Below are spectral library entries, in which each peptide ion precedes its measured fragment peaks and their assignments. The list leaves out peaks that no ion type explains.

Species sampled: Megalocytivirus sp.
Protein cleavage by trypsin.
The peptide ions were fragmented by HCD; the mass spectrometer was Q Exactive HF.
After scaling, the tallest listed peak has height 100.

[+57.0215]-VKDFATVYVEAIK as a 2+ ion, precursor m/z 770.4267
* 129.103 <100> [a_1]
* 1255.656 <19> [y_11]
* 136.076 <15> [imm. Y]
* 285.192 <11> [b_2]
* 147.113 <10> [y_1]
* 130.087 <8> [y_1-NH3]
* 400.219 <8> [b_3]
* 722.411 <8> [y_6]
* 922.527 <7> [y_8]
* 1140.634 <7> [y_10]
* 460.277 <7> [y_4]
* 993.565 <6> [y_9]
* 331.235 <6> [y_3]
* 692.382 <5> [y_12²⁺]
* 559.345 <5> [y_5]
* 120.081 <5> [imm. F]
* 260.196 <4> [y_2]
* 821.487 <4> [y_7]
* 463.220 <4> [YVEA internal]
* 201.123 <3> [TV internal]
* 183.113 <3> [TV-H2O internal]
* 1383.764 <3> [y_12]
* 173.129 <3> [TV-CO internal]
* 300.157 <3> [VEA internal]
* 263.139 <3> [VY internal]
* 157.097 <3> [b_1]
* 818.441 <3> [b_7]
* 392.184 <2> [YVE internal]
* 491.256 <2> [b_8²⁺]
Probability correct: 90%